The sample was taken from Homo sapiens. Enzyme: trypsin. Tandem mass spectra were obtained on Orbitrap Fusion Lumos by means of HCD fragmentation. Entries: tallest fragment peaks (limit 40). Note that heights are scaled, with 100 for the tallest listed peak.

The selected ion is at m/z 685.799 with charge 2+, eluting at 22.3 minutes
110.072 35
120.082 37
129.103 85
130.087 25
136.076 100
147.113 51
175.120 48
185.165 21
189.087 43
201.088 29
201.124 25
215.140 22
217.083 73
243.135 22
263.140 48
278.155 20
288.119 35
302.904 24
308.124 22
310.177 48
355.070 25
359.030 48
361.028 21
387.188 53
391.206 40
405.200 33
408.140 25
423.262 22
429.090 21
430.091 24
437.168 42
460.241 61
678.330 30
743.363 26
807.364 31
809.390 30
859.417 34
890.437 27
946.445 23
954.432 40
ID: SEAEFEEIM[Oxidation]NR
Match probability: 0.99
Mods: oxidation on M9
Monoisotopic mass: 1369.5820 Da
Matched intensity: 25%
From protein: Cleavage and polyadenylation specificity factor subunit 6 (CPSF6, Q16630)
Residues: 410-420
Organism: Homo sapiens
Observed mass: 1369.583 Da
Cleavage: one end was not made by the enzyme
Stretches of unproven order: S1-E2, E7-N10
Matched peaks: 217.083 b(2); 175.120 y(1); 189.087 a(2); 954.432 y(7); 120.082 imm. F; 288.119 b(3); 807.364 y(6); 678.330 y(5); 890.437 y(7)-CH4SO